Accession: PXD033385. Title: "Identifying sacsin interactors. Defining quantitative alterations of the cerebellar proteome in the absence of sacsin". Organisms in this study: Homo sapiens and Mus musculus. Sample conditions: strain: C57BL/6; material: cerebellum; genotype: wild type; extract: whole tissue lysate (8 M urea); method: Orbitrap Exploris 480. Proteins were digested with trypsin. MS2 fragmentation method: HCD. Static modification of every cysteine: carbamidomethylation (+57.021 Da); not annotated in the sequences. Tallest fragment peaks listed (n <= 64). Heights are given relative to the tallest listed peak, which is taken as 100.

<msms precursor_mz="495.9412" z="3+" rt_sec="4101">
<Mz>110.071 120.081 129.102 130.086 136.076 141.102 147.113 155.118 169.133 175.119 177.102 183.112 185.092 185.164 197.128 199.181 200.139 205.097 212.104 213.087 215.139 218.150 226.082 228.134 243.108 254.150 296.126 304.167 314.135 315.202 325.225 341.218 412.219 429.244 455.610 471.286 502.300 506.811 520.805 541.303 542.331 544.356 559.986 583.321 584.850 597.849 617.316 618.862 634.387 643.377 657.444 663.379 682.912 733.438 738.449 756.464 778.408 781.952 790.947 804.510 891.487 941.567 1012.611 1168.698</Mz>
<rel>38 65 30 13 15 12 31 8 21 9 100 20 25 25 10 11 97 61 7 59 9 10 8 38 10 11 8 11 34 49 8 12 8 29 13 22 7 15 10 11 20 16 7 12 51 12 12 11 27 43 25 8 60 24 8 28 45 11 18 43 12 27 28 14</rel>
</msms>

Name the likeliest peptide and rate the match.
NLINQM(+15.99)LTINPAK (0.99)

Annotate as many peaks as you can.
129.102,y1-H2O
130.086,y1-NH3
147.113,y1
200.139,a2
218.150,y2
228.134,b2
315.202,y3
341.218,b3
412.219,y4-NH3
429.244,y4
542.331,y5
583.321,b5
643.377,y6
738.449,y7-H2O
756.464,y7
Further peaks fit a co-eluting peptide: GFVPDTPVGVAHFLLQRK (4+, m/z 496.03): b2 205.097, b3 304.167, y4 544.356, y5 657.444, y6 804.510, y7 941.567, y8 1012.611, y10 1168.698